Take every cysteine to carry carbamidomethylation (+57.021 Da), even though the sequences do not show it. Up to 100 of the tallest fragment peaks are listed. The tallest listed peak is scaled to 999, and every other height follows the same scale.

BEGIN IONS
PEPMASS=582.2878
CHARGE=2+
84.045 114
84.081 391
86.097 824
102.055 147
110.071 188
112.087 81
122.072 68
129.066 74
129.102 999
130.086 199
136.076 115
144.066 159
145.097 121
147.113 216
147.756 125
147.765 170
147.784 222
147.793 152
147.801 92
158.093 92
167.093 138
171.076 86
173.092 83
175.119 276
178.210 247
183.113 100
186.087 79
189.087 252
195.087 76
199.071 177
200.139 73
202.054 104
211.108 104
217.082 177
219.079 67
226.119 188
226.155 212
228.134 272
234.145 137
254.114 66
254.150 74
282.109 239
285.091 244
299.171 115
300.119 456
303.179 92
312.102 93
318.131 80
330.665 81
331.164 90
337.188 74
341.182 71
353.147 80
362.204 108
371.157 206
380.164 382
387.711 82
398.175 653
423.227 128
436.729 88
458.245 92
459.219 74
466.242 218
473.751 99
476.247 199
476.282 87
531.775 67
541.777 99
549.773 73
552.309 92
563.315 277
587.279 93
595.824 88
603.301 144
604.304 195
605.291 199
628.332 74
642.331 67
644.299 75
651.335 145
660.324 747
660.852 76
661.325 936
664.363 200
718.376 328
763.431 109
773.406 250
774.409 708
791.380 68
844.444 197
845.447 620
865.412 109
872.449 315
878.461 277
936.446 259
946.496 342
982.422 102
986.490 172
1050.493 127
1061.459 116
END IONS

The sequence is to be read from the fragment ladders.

With m/z 582.2878 and charge 2+, the precursor has a neutral mass of 1162.561 Da.

y series | from C-terminus | start H2O + H+ (19.018):
y1 147.113: +128.095 = K
y2 234.145: +87.032 = S
y ion 362.204: +128.059 = perhaps Q, or A + G (order unknown)
y ion 476.247: +114.043 = N
y ion 605.291: +129.044 = E
y ion 718.376: +113.085 = L/I
y ion 865.412: +147.036 = M(+15.99)
y ion 936.446: +71.034 = A
y ion 1050.493: +114.047 = N
From the final y ion to the full peptide (MH+): 113.08 = L/I

b ions read from the N-terminal end; the starting point is a proton (1.007):
b2 228.134: +227.127 = perhaps A + R, or L/I + N, or Q + V (order unknown)
b3 299.171: +71.037 = A

Putting the steps together: LNAM(+15.99)LEN[128.059 Da]SK. This is not a full sequence. Mass does not tell L from I, so L stands for either.

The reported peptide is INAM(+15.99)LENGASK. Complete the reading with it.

The gap of 128.059 is GA, calculated 128.059.
Its calculated mass is 1162.565 Da, and the precursor gives 1162.561.

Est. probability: 0.99
Peaks accounted for: 147.11 = y1 | 234.15 = y2 | 362.20 = y4 | 476.25 = y5 | 605.29 = y6 | 718.38 = y7 | 865.41 = y8 | 936.45 = y9 | 1050.49 = y10 | 228.13 = b2 | 299.17 = b3 | 129.10 = y1-H2O | 130.09 = y1-NH3 | 459.22 = y5-NH3 | 587.28 = y6-H2O | 872.45 = y9-CH4SO | 986.49 = y10-CH4SO | 211.11 = b2-NH3 | 200.14 = a2 | 84.05 = immonium E-H2O | 84.08 = immonium K-NH3 | 86.10 = immonium L/I | 102.06 = immonium E